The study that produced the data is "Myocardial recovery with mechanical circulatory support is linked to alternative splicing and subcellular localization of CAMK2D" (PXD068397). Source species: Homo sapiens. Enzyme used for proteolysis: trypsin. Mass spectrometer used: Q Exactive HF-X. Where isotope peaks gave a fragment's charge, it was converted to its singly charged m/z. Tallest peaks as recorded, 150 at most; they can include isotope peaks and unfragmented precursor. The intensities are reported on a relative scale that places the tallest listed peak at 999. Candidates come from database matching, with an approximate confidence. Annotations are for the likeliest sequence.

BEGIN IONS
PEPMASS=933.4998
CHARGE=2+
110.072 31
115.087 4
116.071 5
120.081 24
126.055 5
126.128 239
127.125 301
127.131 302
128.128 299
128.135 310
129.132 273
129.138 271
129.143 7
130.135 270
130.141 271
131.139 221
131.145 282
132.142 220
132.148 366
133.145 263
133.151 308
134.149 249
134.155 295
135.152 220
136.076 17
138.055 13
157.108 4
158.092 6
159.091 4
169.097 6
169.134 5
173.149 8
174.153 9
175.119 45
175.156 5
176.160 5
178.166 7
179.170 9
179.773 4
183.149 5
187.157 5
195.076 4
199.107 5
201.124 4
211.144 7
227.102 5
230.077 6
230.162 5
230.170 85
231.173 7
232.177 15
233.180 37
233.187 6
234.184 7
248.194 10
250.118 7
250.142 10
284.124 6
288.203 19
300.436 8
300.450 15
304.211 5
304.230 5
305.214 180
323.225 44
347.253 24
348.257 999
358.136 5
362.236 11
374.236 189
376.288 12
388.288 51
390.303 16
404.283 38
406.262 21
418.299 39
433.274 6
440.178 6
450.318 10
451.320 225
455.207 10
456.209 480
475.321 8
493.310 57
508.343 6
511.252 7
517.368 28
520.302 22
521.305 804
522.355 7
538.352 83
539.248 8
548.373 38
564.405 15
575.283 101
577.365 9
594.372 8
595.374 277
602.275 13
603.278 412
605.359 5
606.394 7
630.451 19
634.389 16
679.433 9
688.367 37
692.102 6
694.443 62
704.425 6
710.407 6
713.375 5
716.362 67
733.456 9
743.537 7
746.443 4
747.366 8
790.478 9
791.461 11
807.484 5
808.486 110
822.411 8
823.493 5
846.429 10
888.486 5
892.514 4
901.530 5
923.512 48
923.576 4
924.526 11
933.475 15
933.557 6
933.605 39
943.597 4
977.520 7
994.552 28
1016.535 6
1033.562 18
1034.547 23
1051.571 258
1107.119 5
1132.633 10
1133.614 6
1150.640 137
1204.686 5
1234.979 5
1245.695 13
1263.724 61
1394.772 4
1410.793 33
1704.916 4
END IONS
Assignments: b1 at 456.209 | b2 at 603.278 | reporter ion at 132.148 | reporter ion at 128.135 | reporter ion at 133.151 | reporter ion at 127.131 | reporter ion at 127.125 | reporter ion at 128.128 | reporter ion at 134.155 | reporter ion at 131.145 | y3 at 595.374 | reporter ion at 129.132 | reporter ion at 129.138 | reporter ion at 130.141 | reporter ion at 130.135 | reporter ion at 133.145 | y8 at 1051.571 | reporter ion at 134.149 | reporter ion at 126.128 | y1 at 451.320 | reporter ion at 131.139 | reporter ion at 132.142 | reporter ion at 135.152 | whole tag at 305.214 | y9 at 1150.640 | y5 at 808.486 | a2 at 575.283 | y2 at 538.352 | b3 at 716.362 | y4 at 694.443 | y10 at 1263.724 | y6 at 923.512 | a3 at 688.367 | y11 at 1410.793 | y7 at 994.552 | imm(F) at 120.081 | y8-NH3 at 1034.547 | y8-H2O at 1033.562 | y5-NH3 at 791.461 | y9-H2O at 1132.633 | y3-H2O at 577.365 | y5-H2O at 790.478 | y7-NH3 at 977.520 | reporter ion at 129.143 | int. DN at 230.077 | y9-NH3 at 1133.614 | int. GADN at 358.136
Leading candidate: [+304.2071]-C[+47.9847]FIVGADNVGSK[+304.2071]
Certainty: 90%
Modified residues: a TMTpro tag on the N-terminus, trioxidation on C1 and a TMTpro tag on K12
Molecular formula: C68[13C]14H134N16[15N]4O26S
Monoisotopic mass: 1864.9850 Da
Matched intensity: 70%
Bonds covered: 11 of 11
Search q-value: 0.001
Neutral mass: 1864.985 Da
Residues whose order the peaks leave open: none